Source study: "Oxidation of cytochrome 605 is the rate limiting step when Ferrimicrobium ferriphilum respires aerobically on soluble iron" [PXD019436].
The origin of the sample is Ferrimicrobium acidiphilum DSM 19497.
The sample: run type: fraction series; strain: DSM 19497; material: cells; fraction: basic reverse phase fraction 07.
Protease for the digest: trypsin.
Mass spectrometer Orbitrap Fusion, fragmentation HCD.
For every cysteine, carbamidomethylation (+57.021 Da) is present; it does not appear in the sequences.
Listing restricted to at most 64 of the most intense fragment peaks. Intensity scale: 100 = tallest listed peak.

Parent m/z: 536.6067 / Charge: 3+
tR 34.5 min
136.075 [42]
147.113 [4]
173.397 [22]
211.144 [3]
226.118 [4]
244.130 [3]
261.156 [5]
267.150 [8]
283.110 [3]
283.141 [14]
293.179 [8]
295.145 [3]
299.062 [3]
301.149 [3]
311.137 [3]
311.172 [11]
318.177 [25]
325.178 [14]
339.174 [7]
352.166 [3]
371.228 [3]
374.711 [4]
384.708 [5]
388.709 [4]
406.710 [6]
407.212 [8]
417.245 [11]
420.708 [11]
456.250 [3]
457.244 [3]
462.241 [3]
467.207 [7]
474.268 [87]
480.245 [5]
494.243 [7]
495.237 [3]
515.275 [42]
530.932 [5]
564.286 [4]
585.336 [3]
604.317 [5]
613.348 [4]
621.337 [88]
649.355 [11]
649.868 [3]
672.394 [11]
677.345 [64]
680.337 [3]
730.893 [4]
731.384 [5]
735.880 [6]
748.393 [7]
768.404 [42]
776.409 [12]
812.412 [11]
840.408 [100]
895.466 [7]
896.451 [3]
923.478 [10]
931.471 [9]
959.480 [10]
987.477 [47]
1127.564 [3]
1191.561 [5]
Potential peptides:
* M(+15.99)YRPLYFFGVGNK (99%)
Chemical formula: C77H110N18O18S
Bonds covered: 11 of 12
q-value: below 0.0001
Source protein: Periplasmic oligopeptide-binding protein (oppA, A0A0D8FXN5)
Species: Ferrimicrobium acidiphilum
Neutral mass: 1606.798 Da
Order not fixed by the main ion series: P4-L5
Marked peaks: 136.08 immonium Y | 147.11 y1 | 211.14 int PL | 244.13 y2-NH3 | 261.16 y2 | 267.15 int FF-CO | 283.11 a2 | 295.15 int FF | 301.15 y3-NH3 | 311.14 int YF | 311.17 y6 2+ | 318.18 y3 | 339.17 b5 2+ | 352.17 int FFG | 384.71 y7 2+ | 417.25 y4 | 420.71 b6 2+ | 457.24 y5-NH3 | 467.21 b3 | 474.27 y5 | 494.24 b7 2+ | 515.28 precursor-CH4SO 3+ | 530.93 precursor-NH3 3+ | 604.32 y6-NH3 | 613.35 b5-CH4SO | 621.34 y6 | 649.36 y11 2+ | 677.35 b5 | 730.89 y12 2+ | 768.40 y7 | 776.41 b6-CH4SO | 812.41 a6 | 840.41 b6 | 923.48 b7-CH4SO | 931.47 y8 | 959.48 a7 | 987.48 b7 | 1127.56 b9-CH4SO | 1191.56 b9